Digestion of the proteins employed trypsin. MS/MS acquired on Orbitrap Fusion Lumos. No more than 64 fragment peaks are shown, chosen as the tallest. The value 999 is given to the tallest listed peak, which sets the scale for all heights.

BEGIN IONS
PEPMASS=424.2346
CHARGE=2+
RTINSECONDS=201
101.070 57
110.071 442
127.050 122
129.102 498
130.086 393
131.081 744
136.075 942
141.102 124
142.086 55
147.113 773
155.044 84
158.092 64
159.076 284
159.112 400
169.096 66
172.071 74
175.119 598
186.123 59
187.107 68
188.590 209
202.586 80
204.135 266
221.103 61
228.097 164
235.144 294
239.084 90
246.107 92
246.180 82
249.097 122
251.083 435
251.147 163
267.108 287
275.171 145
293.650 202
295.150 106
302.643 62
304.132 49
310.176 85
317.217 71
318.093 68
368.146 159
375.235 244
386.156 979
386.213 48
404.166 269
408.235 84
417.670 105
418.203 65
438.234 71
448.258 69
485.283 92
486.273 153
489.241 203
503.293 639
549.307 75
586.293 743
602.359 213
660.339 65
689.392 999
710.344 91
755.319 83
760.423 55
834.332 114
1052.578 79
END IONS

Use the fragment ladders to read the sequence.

The precursor ion (m/z 424.2346, charge 2+) has a neutral mass of 846.455 Da.

y ions, from the C-terminus, starting at water plus a proton (19.018):
y1 175.119: +156.101 = R
y3 375.235: +200.116 = a gap consistent with L/I + S, or T + V
y4 503.293: +128.058 = Q
y5 602.359: +99.066 = V
y6 689.392: +87.033 = S
y7 760.423: +71.031 = A
Last y -> MH+ (whole peptide): 87.04 = S

Here is the b series, read from the N-terminus and starting from a proton (1.007):
b2 159.076: +158.069 = a gap consistent with A + S, or G + T
b3 246.107: +87.031 = S

Together the steps give SASVQ[200.116 Da]R, with each open stretch written as its mass.

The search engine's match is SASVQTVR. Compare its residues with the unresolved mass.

Gap 200.116 -> TV (200.116)
Total: 846.456 Da calculated, 846.455 Da from the precursor.

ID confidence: 0.99
Peak labels:
| m/z | ion |
|---|---|
| 101.07 | imm(Q) |
| 131.08 | a2 |
| 158.09 | y1-NH3 |
| 159.08 | b2 |
| 175.12 | y1 |
| 228.10 | b3-H2O |
| 246.11 | b3 |
| 375.24 | y3 |
| 485.28 | y4-H2O |
| 503.29 | y4 |
| 602.36 | y5 |
| 689.39 | y6 |
| 760.42 | y7 |